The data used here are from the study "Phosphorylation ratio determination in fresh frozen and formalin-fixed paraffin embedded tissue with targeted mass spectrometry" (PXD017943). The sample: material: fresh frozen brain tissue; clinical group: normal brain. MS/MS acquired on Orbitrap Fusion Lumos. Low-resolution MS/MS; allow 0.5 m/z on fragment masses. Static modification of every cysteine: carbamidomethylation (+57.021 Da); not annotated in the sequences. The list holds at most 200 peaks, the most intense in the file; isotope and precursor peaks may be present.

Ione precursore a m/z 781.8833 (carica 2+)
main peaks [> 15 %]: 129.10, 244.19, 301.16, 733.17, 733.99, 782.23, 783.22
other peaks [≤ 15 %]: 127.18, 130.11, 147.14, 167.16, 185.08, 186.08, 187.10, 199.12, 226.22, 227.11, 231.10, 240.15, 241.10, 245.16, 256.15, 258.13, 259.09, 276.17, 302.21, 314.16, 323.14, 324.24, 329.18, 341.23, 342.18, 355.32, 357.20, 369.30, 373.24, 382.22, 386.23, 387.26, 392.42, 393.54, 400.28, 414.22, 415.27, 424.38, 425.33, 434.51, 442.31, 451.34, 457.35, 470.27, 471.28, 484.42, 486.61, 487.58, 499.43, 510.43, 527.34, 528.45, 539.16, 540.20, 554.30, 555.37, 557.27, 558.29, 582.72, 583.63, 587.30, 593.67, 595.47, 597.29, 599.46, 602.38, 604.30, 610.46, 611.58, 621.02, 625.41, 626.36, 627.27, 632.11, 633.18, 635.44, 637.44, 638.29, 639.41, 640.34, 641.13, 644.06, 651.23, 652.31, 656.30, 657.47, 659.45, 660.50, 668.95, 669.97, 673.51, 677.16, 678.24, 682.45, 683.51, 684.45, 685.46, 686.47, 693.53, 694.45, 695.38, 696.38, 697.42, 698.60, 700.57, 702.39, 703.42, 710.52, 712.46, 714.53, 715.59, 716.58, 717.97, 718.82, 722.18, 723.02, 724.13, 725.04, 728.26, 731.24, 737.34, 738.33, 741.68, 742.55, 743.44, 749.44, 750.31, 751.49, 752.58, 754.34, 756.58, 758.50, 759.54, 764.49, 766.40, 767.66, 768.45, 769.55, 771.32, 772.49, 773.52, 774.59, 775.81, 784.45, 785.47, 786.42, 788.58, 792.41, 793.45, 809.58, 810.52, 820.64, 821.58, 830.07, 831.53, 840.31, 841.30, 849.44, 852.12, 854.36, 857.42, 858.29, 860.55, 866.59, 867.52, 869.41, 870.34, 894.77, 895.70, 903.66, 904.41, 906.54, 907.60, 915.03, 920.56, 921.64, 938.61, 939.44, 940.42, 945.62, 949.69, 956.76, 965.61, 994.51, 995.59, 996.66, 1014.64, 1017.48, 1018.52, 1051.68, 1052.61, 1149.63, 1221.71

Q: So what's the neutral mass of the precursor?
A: The neutral mass is 1561.752 Da, from (m/z − 1.00728) × 2.

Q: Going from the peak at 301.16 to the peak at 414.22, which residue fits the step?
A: The observed gap, 113.06, agrees with the residue mass of leucine or isoleucine (L/I), 113.08.

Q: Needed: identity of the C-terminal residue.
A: Lysine, i.e. K.

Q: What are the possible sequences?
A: DKGLLKAGHAES(ph)EK - confident

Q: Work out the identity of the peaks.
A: y1 147.14; y2 276.17; b2 244.19; b3 301.16; b4 414.22; b5 527.34; b8++ 392.42; b9 920.56; y1-H2O 129.10; y9-H3PO4 938.61; y12-H3PO4 1221.71; b6-H2O 637.44; precursor-H3PO4++ 733.17; b4 13C 415.27; y9-H3PO4 13C 939.44

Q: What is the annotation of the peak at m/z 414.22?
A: Ion: b4. m/z: 414.22. Corresponds to the first 4 residues (DKGL), charge 1+.

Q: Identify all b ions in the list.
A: b2, b3, b4, b5, b8 and b9.

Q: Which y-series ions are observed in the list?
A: y1 and y2.